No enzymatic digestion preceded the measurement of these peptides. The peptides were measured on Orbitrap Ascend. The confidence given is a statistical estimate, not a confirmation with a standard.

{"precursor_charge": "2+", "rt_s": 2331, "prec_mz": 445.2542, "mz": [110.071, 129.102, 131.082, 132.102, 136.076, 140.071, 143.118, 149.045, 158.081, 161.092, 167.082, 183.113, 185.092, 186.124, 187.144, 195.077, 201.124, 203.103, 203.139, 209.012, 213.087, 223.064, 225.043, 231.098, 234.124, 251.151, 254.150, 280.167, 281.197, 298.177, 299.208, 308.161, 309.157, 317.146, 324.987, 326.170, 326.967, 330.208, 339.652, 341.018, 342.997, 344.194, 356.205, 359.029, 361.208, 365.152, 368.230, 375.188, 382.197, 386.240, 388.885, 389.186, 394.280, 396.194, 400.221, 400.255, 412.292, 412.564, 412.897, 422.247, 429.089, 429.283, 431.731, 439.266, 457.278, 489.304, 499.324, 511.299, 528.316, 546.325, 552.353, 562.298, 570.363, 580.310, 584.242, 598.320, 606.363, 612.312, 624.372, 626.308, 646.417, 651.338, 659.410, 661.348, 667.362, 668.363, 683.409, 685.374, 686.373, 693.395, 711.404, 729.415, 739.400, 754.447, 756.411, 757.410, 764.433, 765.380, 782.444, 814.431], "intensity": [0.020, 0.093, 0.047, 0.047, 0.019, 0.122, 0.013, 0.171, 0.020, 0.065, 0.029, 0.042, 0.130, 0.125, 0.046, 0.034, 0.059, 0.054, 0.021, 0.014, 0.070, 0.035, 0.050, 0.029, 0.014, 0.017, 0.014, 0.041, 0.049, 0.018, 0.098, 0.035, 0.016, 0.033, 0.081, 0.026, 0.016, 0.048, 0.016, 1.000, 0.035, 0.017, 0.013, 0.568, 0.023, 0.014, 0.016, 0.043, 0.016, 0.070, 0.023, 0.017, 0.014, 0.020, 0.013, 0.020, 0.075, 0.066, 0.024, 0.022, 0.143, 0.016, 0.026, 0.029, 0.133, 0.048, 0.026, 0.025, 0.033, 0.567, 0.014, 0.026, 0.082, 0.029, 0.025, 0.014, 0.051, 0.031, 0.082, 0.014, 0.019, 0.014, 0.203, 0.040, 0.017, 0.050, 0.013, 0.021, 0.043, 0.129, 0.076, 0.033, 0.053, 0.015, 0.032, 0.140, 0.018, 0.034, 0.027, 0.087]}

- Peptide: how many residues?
  9 amino acid residues.

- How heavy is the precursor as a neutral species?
  From (m/z − 1.00728) × 2 we get 888.494 Da.

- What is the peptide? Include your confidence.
  ETIGKISAA
Assignment confidence: 99%

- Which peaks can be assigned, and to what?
  y2 161.092; a2 203.103; b2-H2O 213.087; b2 231.098; int. IGK 299.208; b3-H2O 326.170; y7++ 330.208; b7-H2O++ 356.205; y4 361.208; int. GKIS 386.240; int. TIGK 400.255; int. IGKI 412.292; y5 489.304; y6-H2O 528.316; y6 546.325; b6-H2O 624.372; y7 659.410; b7-H2O 711.404; b7 729.415; b8-H2O 782.444

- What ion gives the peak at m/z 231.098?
  Identity of m/z 231.098: b2 - the first 2 residues (ET), charge 1+.

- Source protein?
  von Willebrand factor A domain-containing protein 2 (VWA2, Q5GFL6), residues 32 to 40.